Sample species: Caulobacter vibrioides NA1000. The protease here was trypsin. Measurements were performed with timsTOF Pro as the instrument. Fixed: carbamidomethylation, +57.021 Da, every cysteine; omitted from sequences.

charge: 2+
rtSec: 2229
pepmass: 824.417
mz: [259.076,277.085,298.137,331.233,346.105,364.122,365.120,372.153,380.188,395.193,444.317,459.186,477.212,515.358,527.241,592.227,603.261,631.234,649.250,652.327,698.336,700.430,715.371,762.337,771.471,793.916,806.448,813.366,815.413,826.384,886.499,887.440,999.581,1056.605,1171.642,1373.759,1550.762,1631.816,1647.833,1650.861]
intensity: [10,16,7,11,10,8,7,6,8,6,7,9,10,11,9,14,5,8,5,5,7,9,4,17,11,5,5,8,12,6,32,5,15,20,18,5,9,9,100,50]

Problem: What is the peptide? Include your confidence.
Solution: {"M(ox)ESLDGIDANAAILAK": "99%"}

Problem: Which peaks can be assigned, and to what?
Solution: 259.076 (b2-H2O) | 277.085 (b2) | 331.233 (y3) | 346.105 (b3-H2O) | 364.122 (b3) | 372.153 (int DANA) | 444.317 (y4) | 459.186 (b4-H2O) | 515.358 (y5) | 592.227 (b5) | 631.234 (b6-H2O) | 649.250 (b6) | 698.336 (b7-CH4SO) | 700.430 (y7) | 762.337 (b7) | 771.471 (y8) | 813.366 (b8-CH4SO) | 815.413 (p-H2O++) | 886.499 (y9) | 999.581 (y10) | 1056.605 (y11) | 1171.642 (y12) | 1647.833 (p)

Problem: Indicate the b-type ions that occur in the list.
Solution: b2, b3, b5, b6 and b7.